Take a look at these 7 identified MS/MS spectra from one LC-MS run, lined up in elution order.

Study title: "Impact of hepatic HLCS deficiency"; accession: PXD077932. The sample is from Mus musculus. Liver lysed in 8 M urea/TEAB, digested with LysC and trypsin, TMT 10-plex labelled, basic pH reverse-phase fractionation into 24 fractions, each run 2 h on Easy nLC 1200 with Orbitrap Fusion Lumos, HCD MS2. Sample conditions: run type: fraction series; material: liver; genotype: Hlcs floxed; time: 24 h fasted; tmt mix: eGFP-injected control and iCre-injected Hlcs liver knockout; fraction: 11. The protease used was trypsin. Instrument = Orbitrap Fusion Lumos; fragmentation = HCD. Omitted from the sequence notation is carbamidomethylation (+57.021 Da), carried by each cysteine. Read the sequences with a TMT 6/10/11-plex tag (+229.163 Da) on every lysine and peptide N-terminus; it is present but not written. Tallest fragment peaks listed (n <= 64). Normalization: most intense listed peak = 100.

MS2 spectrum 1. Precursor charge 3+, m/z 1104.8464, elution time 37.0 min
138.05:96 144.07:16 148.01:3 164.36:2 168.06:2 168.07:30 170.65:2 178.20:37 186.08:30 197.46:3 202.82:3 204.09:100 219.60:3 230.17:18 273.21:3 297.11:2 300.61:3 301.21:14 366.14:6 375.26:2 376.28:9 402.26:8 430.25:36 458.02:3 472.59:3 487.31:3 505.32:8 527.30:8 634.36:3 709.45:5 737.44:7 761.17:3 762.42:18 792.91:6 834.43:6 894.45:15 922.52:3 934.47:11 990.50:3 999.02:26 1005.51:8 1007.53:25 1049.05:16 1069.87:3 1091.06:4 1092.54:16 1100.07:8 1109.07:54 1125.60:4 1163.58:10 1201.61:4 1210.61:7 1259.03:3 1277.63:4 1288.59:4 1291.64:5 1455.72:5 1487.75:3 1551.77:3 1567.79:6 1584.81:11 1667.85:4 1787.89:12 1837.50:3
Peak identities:
ion	m/z
y1	376.28
y2	505.32
y3	634.36
y4	762.42
y6	934.47
y7	1005.51
y8	1092.54
y9	1163.58
y10	1277.63
y12	1487.75
y13	1584.81
y13++	792.91
b1	301.21
b2	430.25
b3	527.30
b5	737.44
b7	922.52
y2-H2O	487.31
y13-NH3	1567.79
a1	273.21
a2	402.26
a5	709.45
ox HexNAc fragment	138.05
ox HexNAc fragment	144.07
ox HexNAc-2H2O	168.07
ox HexNAc-H2O	186.08
ox HexNAc	204.09
ox HexHexNAc	366.14
Y0++	1007.53
Y1++	1109.07
Y2++	1210.61
Y3++	1291.64
intact tag	230.17
Suggested sequence: AEPPLN[Glycan:HexNAc4Hex3]ASAGDQEEK 90%
Chemical formula: C130[13C]8H224N24[15N]2O66
Protein's organism: Mus musculus
Residues the ladder does not order: P4-L5, G10-D11

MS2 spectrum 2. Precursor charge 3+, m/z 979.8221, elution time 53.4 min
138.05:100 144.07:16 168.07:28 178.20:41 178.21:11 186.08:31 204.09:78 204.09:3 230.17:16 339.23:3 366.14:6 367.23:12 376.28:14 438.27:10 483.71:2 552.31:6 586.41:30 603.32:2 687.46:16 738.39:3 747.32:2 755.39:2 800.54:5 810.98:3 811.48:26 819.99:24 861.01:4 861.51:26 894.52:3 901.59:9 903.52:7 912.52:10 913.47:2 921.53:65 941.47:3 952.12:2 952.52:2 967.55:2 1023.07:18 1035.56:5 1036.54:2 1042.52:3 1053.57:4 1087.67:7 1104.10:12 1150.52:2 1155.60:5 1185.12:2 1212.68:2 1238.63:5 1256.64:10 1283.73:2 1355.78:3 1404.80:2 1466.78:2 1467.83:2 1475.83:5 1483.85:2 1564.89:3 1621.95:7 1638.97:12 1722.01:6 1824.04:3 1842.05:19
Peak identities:
ion	m/z
y1	376.28
y3	586.41
y4	687.46
y5	800.54
y6	901.59
y7	1087.67
b1	367.23
b2	438.27
b3	552.31
b4	738.39
b6	952.52
b7	1053.57
b7-H2O	1035.56
b7-NH3	1036.54
a1	339.23
ox HexNAc fragment	138.05
ox HexNAc fragment	144.07
ox HexNAc-2H2O	168.07
ox HexNAc-H2O	186.08
ox HexNAc	204.09
ox HexHexNAc	366.14
Y0++	819.99
Y1++	921.53
Y2++	1023.07
Y3++	1104.10
Y4++	1185.12
Y0	1638.97
Y1	1842.05
intact tag	230.17
Suggested sequence: HAN[Glycan:HexNAc4Hex3]WTLTPLK 90%
Chemical formula: C121[13C]8H207N21[15N]2O53
Protein's organism: Mus musculus
Residues the ladder does not order: P8-L9

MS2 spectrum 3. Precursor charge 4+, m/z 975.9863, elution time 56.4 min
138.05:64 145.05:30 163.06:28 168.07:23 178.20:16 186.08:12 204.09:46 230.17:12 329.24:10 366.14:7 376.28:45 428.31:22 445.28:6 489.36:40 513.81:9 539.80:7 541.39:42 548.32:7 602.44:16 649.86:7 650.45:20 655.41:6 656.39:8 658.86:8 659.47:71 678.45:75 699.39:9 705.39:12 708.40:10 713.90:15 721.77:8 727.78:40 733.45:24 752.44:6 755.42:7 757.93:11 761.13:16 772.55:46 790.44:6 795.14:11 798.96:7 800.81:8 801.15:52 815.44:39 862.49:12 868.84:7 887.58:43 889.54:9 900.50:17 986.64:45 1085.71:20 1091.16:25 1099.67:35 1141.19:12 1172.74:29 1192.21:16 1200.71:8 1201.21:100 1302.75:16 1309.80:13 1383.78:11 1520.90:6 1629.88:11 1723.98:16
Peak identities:
ion	m/z
y1	376.28
y2	489.36
y3	602.44
y4	659.47
y5	772.55
y6	887.58
y7	986.64
y8	1085.71
y9	1172.74
y10	1309.80
y10++	655.41
y12	1520.90
b1	329.24
b2	428.31
b3	541.39
b4	678.45
b6	889.54
b6++	445.28
b7++	513.81
b10++	656.39
b11++	713.90
b13++	798.96
y12-NH3++	752.44
b8-H2O++	548.32
b11-NH3++	705.39
b13-NH3++	790.44
a4	650.45
ox HexNAc fragment	138.05
ox HexNAc-2H2O	168.07
ox HexNAc-H2O	186.08
ox HexNAc	204.09
ox HexHexNAc	366.14
Y0+++	733.45
Y1+++	801.15
Y2+++	868.84
Y0++	1099.67
Y1++	1201.21
Y2++	1302.75
Y3++	1383.78
intact tag	230.17
Suggested sequence: VVLHPN[Glycan:HexNAc2Hex8]HSVVDIGLIK 90%
Chemical formula: C160[13C]8H280N26[15N]2O75
Protein's organism: Mus musculus
Residues the ladder does not order: P5-N6

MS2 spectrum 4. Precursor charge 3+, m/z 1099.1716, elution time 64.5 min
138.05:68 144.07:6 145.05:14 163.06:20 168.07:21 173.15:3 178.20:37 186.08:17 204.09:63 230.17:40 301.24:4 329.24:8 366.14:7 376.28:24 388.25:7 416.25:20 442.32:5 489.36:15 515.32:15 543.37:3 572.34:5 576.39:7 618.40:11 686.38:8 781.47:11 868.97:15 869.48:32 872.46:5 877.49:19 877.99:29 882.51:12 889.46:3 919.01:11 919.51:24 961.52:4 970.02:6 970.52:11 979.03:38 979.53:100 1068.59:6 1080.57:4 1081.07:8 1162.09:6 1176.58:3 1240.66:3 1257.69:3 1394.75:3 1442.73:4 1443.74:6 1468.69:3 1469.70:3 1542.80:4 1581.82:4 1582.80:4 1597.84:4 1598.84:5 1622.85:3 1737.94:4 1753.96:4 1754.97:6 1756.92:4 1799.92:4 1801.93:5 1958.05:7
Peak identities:
ion	m/z
y1	376.28
y2	489.36
y3	618.40
y4	781.47
y5	882.51
y6	1068.59
b1	416.25
b2	515.32
b3	572.34
b4	686.38
b5	872.46
a1	388.25
ox HexNAc fragment	138.05
ox HexNAc fragment	144.07
ox HexNAc-2H2O	168.07
ox HexNAc-H2O	186.08
ox HexNAc	204.09
ox HexHexNAc	366.14
Y0++	877.49
Y1++	979.03
Y2++	1080.57
Y0	1753.96
intact tag	230.17
Y0++ M+1	877.99
Y1++ M+1	979.53
Y2++ M+1	1081.07
Y0 M+1	1754.97
Suggested sequence: WVGN[Glycan:HexNAc2Hex7]WTYELK selected as M+1 90%
Chemical formula: C137[13C]8H222N18[15N]2O65
Protein's organism: Mus musculus
Residues the ladder does not order: none

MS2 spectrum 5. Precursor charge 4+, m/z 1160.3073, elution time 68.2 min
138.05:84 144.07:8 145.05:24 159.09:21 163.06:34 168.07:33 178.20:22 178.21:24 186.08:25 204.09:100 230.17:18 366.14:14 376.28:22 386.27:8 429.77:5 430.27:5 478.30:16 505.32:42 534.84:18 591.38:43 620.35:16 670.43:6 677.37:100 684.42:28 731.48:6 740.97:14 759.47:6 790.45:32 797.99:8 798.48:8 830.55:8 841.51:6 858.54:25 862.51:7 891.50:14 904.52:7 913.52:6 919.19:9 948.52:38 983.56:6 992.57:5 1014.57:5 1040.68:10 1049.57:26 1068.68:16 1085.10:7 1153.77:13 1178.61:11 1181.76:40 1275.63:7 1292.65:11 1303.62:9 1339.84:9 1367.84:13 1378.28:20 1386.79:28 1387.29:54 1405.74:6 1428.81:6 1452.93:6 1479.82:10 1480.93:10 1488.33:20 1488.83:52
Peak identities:
ion	m/z
y1	376.28
y2	505.32
y3	620.35
y4	677.37
y5	790.45
y6	891.50
y7	948.52
y8	1049.57
y9	1178.61
y10	1292.65
y11	1405.74
b1	386.27
b4	759.47
b5	858.54
b5++	429.77
b6++	478.30
b7	1068.68
b7++	534.84
b8	1181.76
b8++	591.38
b9	1367.84
b9++	684.42
b10	1480.93
b10++	740.97
b11++	797.99
b12++	862.51
y10-NH3	1275.63
b5-NH3	841.51
b13-NH3++	904.52
b15-NH3++	983.56
a4	731.48
a5	830.55
a7	1040.68
a8	1153.77
a9	1339.84
a10	1452.93
ox HexNAc fragment	138.05
ox HexNAc fragment	144.07
ox HexNAc-2H2O	168.07
ox HexNAc-H2O	186.08
ox HexNAc	204.09
ox HexHexNAc	366.14
Y0++	1386.79
Y1++	1488.33
imm. W	159.09
intact tag	230.17
b5++ M+1	430.27
b11++ M+1	798.48
Y0++ M+1	1387.29
Y1++ M+1	1488.83
Suggested sequence: RPYIVPILWLN[Glycan:HexNAc2Hex9]ETGTIGDEK selected as M+1 90%
Chemical formula: C193[13C]8H324N30[15N]2O90
Protein's organism: Mus musculus
Residues the ladder does not order: P2-I4

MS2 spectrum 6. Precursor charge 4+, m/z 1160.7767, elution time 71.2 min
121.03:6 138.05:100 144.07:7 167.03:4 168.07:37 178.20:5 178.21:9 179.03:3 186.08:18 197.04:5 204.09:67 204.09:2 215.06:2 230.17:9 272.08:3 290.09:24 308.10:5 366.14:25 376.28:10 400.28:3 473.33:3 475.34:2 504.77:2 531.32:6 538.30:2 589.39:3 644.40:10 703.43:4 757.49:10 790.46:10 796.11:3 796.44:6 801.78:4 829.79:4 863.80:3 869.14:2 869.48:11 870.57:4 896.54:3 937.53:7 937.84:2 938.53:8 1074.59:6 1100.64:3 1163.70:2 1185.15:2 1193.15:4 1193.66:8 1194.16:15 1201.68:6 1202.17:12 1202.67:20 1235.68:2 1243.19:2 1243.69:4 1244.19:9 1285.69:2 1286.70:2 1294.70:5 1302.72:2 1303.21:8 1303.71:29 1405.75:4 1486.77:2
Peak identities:
ion	m/z
y1	376.28
y2	475.34
y3	589.39
y4	703.43
y5	790.46
y6	937.53
y7	1074.59
y9	1303.71
b2	400.28
b3	531.32
b4	644.40
b5	757.49
b6	870.57
y9-H2O	1285.69
ox HexNAc fragment	138.05
ox HexNAc fragment	144.07
ox HexNAc-2H2O	168.07
ox HexNAc-H2O	186.08
ox HexNAc	204.09
ox NeuGc-H2O	290.09
ox NeuGc	308.10
ox HexHexNAc	366.14
Y1+++	869.14
Y0++	1201.68
Y1++	1303.21
intact tag	230.17
Y1+++ M+1	869.48
y6 M+1	938.53
Y0++ M+1	1202.17
Y0++ M+2	1202.67
y9-H2O M+1	1286.70
Suggested sequence: GLMLLLN[Glycan:HexNAc4Hex5NeuGc2]DTQHFSNNVK selected as M+1 90%
Chemical formula: C185[13C]8H314N32[15N]2O93S
Protein's organism: Mus musculus
Residues the ladder does not order: G1-L2, N7-D8, T9-Q10

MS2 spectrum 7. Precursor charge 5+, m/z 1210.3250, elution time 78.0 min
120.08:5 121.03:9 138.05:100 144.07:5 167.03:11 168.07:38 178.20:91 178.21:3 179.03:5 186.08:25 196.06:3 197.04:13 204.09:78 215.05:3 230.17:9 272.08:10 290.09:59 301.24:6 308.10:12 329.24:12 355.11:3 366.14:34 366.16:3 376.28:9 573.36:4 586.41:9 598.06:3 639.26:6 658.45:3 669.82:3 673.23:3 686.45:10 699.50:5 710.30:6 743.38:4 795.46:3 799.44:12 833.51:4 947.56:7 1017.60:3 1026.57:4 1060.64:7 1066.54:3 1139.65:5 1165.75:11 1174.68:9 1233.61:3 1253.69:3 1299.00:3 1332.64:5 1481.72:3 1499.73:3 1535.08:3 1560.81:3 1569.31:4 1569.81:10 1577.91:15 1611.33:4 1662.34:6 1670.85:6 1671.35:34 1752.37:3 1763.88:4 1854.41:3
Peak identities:
ion	m/z
y7	799.44
y12	1332.64
b1	329.24
b3	573.36
b4	686.45
b5	833.51
b6	947.56
b7	1060.64
b8	1174.68
a1	301.24
a4	658.45
ox HexNAc fragment	138.05
ox HexNAc fragment	144.07
ox HexNAc-2H2O	168.07
ox HexNAc-H2O	186.08
ox HexNAc	204.09
ox NeuGc-H2O	290.09
ox NeuGc	308.10
ox HexHexNAc	366.14
Y0++	1569.31
Y1++	1670.85
imm. F	120.08
intact tag	230.17
Y0++ M+1	1569.81
Y1++ M+1	1671.35
Suggested sequence: VPFIFNINPATTN[Glycan:HexNAc5Hex6NeuGc3]FTGSCQPQSAQLR selected as M+1 90%
Chemical formula: C246[13C]4H394N45[15N]O123S
Protein's organism: Mus musculus
Residues the ladder does not order: P2-F3, P9-F14, T15-Q19, P20-R26